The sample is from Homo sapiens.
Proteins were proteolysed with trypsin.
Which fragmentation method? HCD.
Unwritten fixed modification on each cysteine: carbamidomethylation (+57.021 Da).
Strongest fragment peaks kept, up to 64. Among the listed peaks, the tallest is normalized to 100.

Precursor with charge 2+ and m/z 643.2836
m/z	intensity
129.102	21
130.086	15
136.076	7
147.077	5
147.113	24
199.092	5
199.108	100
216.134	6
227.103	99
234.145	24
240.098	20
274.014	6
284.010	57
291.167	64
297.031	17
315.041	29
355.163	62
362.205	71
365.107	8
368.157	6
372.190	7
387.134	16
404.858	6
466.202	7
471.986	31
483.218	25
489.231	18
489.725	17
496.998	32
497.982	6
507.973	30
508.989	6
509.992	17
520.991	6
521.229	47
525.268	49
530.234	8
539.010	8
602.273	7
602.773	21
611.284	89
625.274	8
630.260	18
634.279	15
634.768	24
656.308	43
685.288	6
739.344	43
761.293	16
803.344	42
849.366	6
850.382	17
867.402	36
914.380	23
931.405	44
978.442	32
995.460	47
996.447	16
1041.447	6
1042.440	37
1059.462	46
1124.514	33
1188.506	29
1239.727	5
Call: PEQQM(ox)MYAGSK
Chance of being right: 0.98
Modifications: oxidation on M5; Formula: C53H84N14O19S2; Mass error: +3.7 ppm; Explained intensity: 70%; Backbone bonds with an ion: 10 of 10; Order not fixed by the main ion series: none
Fragment assignments:
199.108,a2
227.103,b2
611.284,p-64^2
362.205,y4
291.167,y3
355.163,b3
525.268,y5
521.229,y9-18^2
995.460,y9-64
1059.462,y9
931.405,y8
656.308,y6
739.344,y7-64
803.344,y7
1042.440,y9-17
867.402,y8-64
1188.506,y10
483.218,b4
147.113,y1
634.768,p-17^2
234.145,y2
914.380,y8-17
129.102,y1-18
630.260,b5
761.293,b6
130.086,y1-17
634.279,p-18^2
530.234,y9^2
466.202,y8^2
136.076,Imm-Y
1041.447,y9-18
216.134,y2-18